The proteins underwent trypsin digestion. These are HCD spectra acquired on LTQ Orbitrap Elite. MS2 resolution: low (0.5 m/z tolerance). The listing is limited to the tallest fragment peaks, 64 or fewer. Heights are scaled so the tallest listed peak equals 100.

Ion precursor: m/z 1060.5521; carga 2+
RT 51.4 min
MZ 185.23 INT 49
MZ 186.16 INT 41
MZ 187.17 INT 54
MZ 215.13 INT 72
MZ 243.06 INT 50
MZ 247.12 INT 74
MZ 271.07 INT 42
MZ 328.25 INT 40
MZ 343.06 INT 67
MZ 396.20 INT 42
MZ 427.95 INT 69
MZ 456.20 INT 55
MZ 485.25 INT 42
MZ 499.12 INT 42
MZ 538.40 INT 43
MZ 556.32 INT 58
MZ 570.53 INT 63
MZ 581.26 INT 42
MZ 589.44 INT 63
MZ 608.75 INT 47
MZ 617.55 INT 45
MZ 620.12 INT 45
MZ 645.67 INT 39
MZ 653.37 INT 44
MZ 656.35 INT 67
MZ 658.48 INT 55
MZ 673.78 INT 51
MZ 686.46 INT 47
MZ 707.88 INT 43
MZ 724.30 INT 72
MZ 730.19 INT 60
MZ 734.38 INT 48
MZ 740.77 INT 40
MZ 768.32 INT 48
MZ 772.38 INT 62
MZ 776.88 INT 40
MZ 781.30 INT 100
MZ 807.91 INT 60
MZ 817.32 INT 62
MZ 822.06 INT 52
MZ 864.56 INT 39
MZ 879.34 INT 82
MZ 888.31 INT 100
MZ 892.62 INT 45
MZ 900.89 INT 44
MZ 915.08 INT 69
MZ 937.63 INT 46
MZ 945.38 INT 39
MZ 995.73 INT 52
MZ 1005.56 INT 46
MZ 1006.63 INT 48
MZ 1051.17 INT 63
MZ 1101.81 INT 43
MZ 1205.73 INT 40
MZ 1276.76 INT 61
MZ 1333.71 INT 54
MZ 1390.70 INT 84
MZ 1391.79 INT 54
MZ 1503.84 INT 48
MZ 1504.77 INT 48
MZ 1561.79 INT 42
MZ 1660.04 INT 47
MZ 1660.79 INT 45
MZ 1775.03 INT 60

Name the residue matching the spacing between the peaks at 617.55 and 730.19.
Difference 112.64, in line with leucine or isoleucine (L/I) (residue mass 113.08).

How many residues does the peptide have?
A total of 22 residues.

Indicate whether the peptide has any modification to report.
No, there is none to report.

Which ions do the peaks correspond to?
247.12 (y2 +LD), 617.55 (y6), 730.19 (y7 +L), 215.13 (b2 +VD), 328.25 (b3 +L), 499.12 (b6 +GGG), 556.32 (b7 +G), 1205.73 (b13), 1276.76 (b14 +A), 1390.70 (b15 +N), 1503.84 (b16 +L), 1660.04 (b18 +GV), 1775.03 (b19 +D), 187.17 (a2), 1391.79 (b15 iso1), 1504.77 (b16 iso1)

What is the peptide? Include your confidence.
#1 VDLGGGGTIAQHVANLGVDVLD - 99%